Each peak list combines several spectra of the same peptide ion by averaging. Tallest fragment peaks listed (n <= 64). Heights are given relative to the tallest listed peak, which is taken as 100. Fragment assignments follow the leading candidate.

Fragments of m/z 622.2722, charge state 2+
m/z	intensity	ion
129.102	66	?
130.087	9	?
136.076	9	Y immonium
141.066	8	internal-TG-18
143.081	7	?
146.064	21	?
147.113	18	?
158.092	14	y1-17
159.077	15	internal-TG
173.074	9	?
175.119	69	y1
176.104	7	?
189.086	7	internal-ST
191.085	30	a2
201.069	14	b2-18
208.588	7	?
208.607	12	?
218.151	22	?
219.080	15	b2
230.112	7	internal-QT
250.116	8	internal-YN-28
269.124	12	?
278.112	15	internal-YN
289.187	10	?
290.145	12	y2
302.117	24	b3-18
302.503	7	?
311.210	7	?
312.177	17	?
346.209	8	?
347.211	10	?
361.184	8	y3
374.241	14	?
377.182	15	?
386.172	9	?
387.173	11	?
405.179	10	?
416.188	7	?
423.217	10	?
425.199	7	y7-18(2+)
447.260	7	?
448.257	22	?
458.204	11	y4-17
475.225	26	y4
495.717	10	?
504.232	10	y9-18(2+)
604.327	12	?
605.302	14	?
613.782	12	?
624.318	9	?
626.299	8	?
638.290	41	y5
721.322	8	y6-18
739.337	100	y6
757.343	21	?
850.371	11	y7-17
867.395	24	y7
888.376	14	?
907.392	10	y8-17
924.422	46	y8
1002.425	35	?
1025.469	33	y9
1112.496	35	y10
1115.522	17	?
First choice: MSTGQTYNADR
Reliability: 99%
Close rivals: -
Modifications: none | Chemical formula: C49H78N16O20S | Calculated mass: 1242.5299 Da | Explained intensity: 55% | Cleavages seen: 10 of 10 | Protein match: Elongation factor 4 (lepA, P60785)

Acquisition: The sample derives from Escherichia coli. The fragments were produced by HCD.